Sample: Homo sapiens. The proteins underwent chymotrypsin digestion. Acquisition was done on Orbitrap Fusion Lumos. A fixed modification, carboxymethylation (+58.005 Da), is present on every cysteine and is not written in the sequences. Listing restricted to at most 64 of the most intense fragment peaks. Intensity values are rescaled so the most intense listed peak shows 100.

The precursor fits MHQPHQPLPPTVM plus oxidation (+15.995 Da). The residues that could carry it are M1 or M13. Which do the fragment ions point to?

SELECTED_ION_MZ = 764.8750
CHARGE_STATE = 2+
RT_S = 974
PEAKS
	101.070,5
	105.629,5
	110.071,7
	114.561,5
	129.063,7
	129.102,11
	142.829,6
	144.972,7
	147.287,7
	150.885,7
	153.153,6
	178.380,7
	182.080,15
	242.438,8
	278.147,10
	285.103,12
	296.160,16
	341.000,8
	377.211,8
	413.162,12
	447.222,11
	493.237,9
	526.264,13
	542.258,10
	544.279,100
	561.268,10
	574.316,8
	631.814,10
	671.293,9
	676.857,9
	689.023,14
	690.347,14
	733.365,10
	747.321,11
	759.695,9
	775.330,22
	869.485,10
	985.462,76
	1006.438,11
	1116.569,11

For y5 at 544.279, b6 at 775.330 and b8 at 985.462, M1 gives a match and placement on M13 gives none. The site is M1, that is, M(ox)HQPHQPLPPTVM.

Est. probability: 85%
Runners-up: MH(ox)QPHQPLPPTVM | 10%
Matched peaks for the leading candidate: y5 = 544.28, b8 = 985.46, b6 = 775.33, PPT internal = 296.16, b12(2+) = 690.35, y5-H2O = 526.26, b3 = 413.16, b2 = 285.10, y10 = 1116.57, y4 = 447.22, b11-H2O(2+) = 631.81, PPT-H2O internal = 278.15, b8(2+) = 493.24, immonium H = 110.07, immonium Q = 101.07